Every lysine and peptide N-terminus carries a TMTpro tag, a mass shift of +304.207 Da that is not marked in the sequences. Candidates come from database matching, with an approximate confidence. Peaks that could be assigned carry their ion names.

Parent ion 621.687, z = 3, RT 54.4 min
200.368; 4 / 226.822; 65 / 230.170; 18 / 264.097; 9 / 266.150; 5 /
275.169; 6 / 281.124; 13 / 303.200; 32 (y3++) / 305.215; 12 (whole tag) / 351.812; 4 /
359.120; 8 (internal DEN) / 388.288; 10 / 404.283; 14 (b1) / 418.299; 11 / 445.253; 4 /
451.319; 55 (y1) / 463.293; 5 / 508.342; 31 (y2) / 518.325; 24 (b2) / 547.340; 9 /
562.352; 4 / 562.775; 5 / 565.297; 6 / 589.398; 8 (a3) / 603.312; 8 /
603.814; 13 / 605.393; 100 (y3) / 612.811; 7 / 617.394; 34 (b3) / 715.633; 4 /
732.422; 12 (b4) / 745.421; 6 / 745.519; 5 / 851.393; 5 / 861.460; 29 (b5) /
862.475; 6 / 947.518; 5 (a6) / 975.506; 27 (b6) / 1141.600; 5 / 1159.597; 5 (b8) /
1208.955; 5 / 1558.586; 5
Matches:
1. VNVDENPSVPGK: 99%
Formula: C69[13C]14H137N17[15N]4O26
Explained intensity: 62%
Bonds covered: 10 of 11
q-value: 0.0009
Species: Bdellovibrio bacteriovorus
Residues the ladder does not order: P7-S8

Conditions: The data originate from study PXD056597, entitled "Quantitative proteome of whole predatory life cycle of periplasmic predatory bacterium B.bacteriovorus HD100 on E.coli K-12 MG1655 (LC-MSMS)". Sample source (organism): Bdellovibrio bacteriovorus HD100. Conditions of this sample: strain: HD100 and K-12 MG1655; material: cell pellet; genotype: wild type; medium: Ca/HEPES buffer. The protease used was trypsin. MS used: Orbitrap Fusion Lumos.